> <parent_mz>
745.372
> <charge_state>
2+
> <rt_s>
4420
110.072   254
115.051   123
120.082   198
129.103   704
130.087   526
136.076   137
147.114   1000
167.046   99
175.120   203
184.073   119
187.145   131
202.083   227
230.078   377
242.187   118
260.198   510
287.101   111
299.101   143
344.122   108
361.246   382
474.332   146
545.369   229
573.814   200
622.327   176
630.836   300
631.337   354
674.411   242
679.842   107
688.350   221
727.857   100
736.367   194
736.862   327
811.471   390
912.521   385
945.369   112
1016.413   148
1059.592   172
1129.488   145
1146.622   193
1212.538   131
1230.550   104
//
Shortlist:
- GGN[Deamidated]NSFTHEALTLK (prob. 98%)
PTMs: deamidation on N3; Chemical formula: C64H100N18O23; Explained intensity: 91%; Backbone bonds with an ion: 12 of 13; Protein match: Signal recognition particle receptor subunit alpha (SRPRA, P08240); Residues: 42-55; Precursor neutral mass: 1488.729 Da; Order not fixed by the main ion series: none
Explained peaks:
110.072 immonium H
115.051 b2
120.082 immonium F
129.103 y1-H2O
130.087 y1-NH3
147.114 y1
202.083 a3
230.078 b3
242.187 y2-H2O
260.198 y2
287.101 internal GN[Deamidated]N
344.122 b4
361.246 y3
474.332 y4
545.369 y5
573.814 y10^2
622.327 y11-NH3^2
630.836 y11^2
631.337 y11^2 iso1
674.411 y6
679.842 y12-NH3^2
688.350 y12^2
736.367 prec-H2O^2
736.862 prec-NH3^2
811.471 y7
912.521 y8
945.369 b9
1016.413 b10
1059.592 y9
1129.488 b11
1146.622 y10
1212.538 b12-H2O
1230.550 b12

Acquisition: Sample origin: Homo sapiens. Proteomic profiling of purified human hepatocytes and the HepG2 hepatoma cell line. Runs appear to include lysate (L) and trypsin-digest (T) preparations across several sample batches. Sample details: method: Q Exactive, LC-MS/MS. The proteins underwent trypsin digestion. The experiment used HCD for fragmentation.